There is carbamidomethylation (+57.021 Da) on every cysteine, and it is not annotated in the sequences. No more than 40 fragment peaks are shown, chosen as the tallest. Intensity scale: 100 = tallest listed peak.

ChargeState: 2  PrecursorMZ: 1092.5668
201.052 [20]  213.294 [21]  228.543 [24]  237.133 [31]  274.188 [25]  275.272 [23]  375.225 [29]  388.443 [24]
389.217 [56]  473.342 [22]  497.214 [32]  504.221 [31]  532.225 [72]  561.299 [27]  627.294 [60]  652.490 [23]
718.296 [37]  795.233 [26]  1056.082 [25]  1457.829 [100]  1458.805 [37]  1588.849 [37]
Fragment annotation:
y2	274.188
y3	389.217
y13	1457.829
y14	1588.849
b2	237.133
b4	497.214
Matches:
1. VHMEVMPLFAGYLPLPDVR, highly likely, 90%
Modified residues: none | Formula: C102H158N24O25S2 | Monoisotopic mass: 2183.1271 Da | Explained intensity: 36% | Bond coverage: 6 of 18 | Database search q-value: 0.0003 | From protein: Trafficking protein particle complex subunit 10 (TRAPPC10, P48553) | Protein positions: 1145-1163

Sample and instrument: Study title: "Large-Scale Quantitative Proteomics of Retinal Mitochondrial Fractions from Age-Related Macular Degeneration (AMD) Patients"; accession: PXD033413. Source organism: Homo sapiens. Conditions of this sample: material: retinal pigment epithelium, organelle-enriched fraction; clinical group: no AMD (Minnesota Grading System stage 1). The sample was digested using trypsin. Analysis was carried out on Orbitrap Fusion Lumos.